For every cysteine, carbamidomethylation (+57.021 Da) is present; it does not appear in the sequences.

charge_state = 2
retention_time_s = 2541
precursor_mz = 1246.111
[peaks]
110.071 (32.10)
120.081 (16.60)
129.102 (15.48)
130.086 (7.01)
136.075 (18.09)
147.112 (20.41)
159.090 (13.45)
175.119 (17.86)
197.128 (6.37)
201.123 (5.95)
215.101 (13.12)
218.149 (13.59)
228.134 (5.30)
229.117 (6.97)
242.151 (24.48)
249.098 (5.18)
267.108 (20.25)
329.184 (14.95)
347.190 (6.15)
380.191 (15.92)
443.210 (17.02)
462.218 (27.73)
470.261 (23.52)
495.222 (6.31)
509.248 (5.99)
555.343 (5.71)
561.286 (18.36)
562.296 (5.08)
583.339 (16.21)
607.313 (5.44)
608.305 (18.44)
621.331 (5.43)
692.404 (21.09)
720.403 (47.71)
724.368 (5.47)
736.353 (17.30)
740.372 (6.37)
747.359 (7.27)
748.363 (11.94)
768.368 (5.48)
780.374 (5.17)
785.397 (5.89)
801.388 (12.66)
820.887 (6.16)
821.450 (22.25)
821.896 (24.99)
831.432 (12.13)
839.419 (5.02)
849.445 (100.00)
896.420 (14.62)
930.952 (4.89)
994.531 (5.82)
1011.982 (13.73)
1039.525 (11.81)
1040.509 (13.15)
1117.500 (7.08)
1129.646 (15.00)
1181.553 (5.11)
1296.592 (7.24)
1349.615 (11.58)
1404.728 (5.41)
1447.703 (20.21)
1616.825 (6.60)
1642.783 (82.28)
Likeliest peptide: LQLDLHEPPVSQCVQWVDEAK
ID confidence: very strong
Calculated monoisotopic mass: 2490.2213 Da
Explained intensity: 67%
Cleavages seen: 13 of 20
From protein: Lysine-specific demethylase 9 (RSBN1, Q5VWQ0)
Residues: 634-654
Annotated peaks: {"849.445": "b7", "1642.783": "y14", "720.403": "b6", "110.071": "immonium H", "462.218": "y4", "821.896": "y14^2", "242.151": "b2", "470.261": "b4", "821.450": "a7", "692.404": "a6", "147.112": "y1", "267.108": "int(HE)", "561.286": "y5", "583.339": "b5", "380.191": "int(LHE)", "129.102": "y1-H2O", "329.184": "y3-H2O", "218.149": "y2", "159.090": "immonium W", "215.101": "int(VD)", "831.432": "b7-H2O", "1349.615": "y11", "747.359": "y6", "1117.500": "y9-NH3", "130.086": "y1-NH3", "229.117": "int(LD)", "1616.825": "b14", "197.128": "int(PV)", "347.190": "y3", "201.123": "y2-NH3", "228.134": "int(VQ)", "249.098": "int(HE-H2O)"}

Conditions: The biological material was derived from Homo sapiens. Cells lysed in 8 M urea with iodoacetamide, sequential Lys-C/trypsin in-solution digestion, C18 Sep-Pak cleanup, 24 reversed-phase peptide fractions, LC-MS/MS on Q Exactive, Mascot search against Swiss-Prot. The sample: run type: fraction series; strain: HCCLM3; material: cells; health: hepatocellular carcinoma; method: Q Exactive, data-dependent LC-MS/MS. The fragmentation method was HCD.